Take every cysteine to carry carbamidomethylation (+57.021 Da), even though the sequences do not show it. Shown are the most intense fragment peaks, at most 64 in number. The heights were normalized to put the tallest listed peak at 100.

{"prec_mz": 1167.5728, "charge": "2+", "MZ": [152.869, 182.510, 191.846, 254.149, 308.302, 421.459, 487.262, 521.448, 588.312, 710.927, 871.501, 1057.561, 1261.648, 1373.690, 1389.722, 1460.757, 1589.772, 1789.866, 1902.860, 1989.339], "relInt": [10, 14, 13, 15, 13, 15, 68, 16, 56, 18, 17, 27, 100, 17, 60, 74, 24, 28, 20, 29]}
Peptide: GPVAGYEAEAQGFGELAVTPQSR
Estimated probability: 0.90
Modified residues: none; Formula: C102H156N28O35; Theoretical neutral mass: 2333.1288 Da; Precursor error: +1.0 ppm; Intensity explained: 74%; Backbone bonds with an ion: 10 of 22; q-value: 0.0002; Source protein: Trifunctional enzyme subunit alpha, mitochondrial (LOC113493488, A0A7E5VG73); Location: 313-335; Measured neutral mass: 2333.131 Da
Peak annotations: 254.149: b3; 487.262: y4; 588.312: y5; 871.501: y8; 1057.561: y10; 1261.648: y12; 1389.722: y13; 1460.757: y14; 1589.772: y15; 1789.866: y17

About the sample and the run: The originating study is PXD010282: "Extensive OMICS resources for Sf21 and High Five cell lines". Organisms in this study: Spodoptera frugiperda and Trichoplusia ni. Conditions of this sample: strain: High Five; material: cells; extract: tryptic peptides, high pH reversed-phase prefractionated; method: MaxQuant Andromeda peak list, HCD FTMS. The peptides come from proteins digested with trypsin. Where isotope peaks gave a fragment's charge, it was converted to its singly charged m/z.